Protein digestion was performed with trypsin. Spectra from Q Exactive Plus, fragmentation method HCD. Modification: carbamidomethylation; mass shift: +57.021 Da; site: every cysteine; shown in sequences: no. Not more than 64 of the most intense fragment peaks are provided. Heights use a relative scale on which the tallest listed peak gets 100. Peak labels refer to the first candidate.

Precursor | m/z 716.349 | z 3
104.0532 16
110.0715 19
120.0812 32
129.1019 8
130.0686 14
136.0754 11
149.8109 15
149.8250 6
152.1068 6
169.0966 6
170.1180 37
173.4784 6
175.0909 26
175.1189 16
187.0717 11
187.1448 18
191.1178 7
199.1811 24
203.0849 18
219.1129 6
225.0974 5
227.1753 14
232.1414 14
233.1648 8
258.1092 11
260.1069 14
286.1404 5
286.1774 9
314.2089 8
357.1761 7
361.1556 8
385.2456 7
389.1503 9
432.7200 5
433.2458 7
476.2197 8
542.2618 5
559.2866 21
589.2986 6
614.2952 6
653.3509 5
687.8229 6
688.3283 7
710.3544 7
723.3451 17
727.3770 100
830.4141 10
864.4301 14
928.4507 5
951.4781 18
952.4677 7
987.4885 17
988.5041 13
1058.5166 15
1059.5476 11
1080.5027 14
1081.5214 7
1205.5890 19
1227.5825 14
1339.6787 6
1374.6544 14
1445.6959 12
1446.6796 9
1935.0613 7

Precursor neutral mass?
It is 2146.025 Da, since (m/z − 1.00728) × 3 gives that value.

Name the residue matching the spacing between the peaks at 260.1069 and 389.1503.
The gap is 129.0434, which matches glutamate (E), residue mass 129.0426.

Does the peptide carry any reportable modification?
Yes: hydroxyisobutyrylation on K6.

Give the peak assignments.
{"y1": 175.12, "y5": 559.29, "y7": 727.38, "y8": 864.43, "y8(2+)": 432.72, "y9": 951.48, "y10": 1080.50, "y11": 1227.58, "y11(2+)": 614.30, "y12": 1374.65, "y12(2+)": 687.82, "y13": 1445.70, "y13(2+)": 723.35, "y14(2+)": 830.41, "b2": 203.08, "b3": 260.11, "b4": 389.15, "y5-NH3": 542.26, "a2": 175.09, "a4": 361.16, "p-H2O(3+)": 710.35, "internal PA": 169.10, "internal GE": 187.07, "internal AF-CO": 191.12, "internal AF": 219.11, "internal SH": 225.10, "internal AGE": 258.11, "internal GEV": 286.14, "internal K[hydroxyisobutyryl]A": 286.18, "internal VK[hydroxyisobutyryl]": 314.21, "internal AGEV": 357.18, "internal VK[hydroxyisobutyryl]A": 385.25, "internal K[hydroxyisobutyryl]AF": 433.25, "imm M": 104.05, "imm H": 110.07, "imm F": 120.08, "y12(2+)+i": 688.33}

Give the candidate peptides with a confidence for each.
MAGEVK[hydroxyisobutyryl]AFFESHPAPSAER (prob. 90%)

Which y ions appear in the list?
y1, y5, y7, y8, y9, y10, y11, y12, y13 and y14.

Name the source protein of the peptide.
Puromycin-sensitive aminopeptidase (Npepps, Q11011), residues 865 to 883.

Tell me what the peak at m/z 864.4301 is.
mz=864.4301; ion=y8; description=the last 8 residues (HPAPSAER), charge 1+